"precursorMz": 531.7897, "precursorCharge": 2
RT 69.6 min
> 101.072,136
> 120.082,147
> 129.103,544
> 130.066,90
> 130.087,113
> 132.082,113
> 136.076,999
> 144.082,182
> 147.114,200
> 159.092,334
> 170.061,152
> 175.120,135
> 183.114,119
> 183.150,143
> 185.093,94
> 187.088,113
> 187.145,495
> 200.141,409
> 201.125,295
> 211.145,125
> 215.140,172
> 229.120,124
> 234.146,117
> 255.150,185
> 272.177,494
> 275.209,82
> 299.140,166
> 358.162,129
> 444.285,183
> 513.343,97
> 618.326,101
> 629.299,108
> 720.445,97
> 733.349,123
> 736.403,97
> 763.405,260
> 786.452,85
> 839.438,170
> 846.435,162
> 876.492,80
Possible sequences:
1) WIIDEMKK: almost certain
Mods: none | Theoretical neutral mass: 1061.5580 Da | Precursor mass error: +6.5 ppm | Species: Candida albicans | Residues the ladder does not order: I3-M6
Ions assigned: y1-H2O 129.103, a2 272.177, Imm-W 159.092, y6 763.405, y1 147.114, y1-NH3 130.087, y2 275.209, y7 876.492

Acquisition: Organism of origin: Candida albicans. The sample: material: isolated mitochondria; extract: FASP trypsin digest. Proteins were proteolysed with trypsin. Instrument = LTQ Orbitrap Elite; fragmentation = HCD.